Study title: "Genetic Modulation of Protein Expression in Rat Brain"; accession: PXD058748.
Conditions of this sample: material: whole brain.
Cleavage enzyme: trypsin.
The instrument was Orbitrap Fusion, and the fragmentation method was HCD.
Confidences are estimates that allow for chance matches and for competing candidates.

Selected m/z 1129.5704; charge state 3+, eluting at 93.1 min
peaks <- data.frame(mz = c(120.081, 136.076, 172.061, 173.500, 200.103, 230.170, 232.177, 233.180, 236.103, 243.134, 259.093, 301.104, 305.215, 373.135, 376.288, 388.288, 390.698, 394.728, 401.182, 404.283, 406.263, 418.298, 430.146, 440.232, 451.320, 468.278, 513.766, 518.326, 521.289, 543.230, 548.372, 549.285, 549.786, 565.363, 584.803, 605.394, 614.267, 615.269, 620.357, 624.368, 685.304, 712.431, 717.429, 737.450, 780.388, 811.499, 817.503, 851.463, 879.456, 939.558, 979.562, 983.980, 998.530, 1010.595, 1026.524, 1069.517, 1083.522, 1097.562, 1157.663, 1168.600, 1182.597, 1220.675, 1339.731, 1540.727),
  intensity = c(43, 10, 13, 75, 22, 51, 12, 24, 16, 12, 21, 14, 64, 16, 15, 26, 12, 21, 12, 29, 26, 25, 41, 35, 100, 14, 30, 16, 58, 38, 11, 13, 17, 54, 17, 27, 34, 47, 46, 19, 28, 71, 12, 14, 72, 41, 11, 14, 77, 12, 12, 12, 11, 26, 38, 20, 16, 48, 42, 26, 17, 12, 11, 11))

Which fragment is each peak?
451.320 y1 +K(tmtpro) | 565.363 y2 +N | 712.431 y3 +F | 811.499 y4 +V | 939.558 y5 +Q | 1010.595 y6 +A | 1157.663 y7 +F | 406.263 b1 +(tmtpro)-T | 521.289 b2 +D | 620.357 b3 +V | 780.388 b4 +C(cam) | 879.456 b5 +V | 1026.524 b6 +F | 1097.562 b7 +A | 1168.600 b8 +A | 1540.727 b11 +QED | 1339.731 y9-NH3 | 851.463 a5 | 998.530 a6 | 200.103 int AQ | 243.134 int LE | 373.135 int QED | 120.081 F immonium | 305.215 tag ion

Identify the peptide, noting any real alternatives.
{"(tmtpro)-TDVC(cam)VFAAQEDLETM(ox)QAFAQVFNK(tmtpro)": "99%"}

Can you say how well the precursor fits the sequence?
Theoretical m/z = 1129.5679, thus error = +2.2 ppm.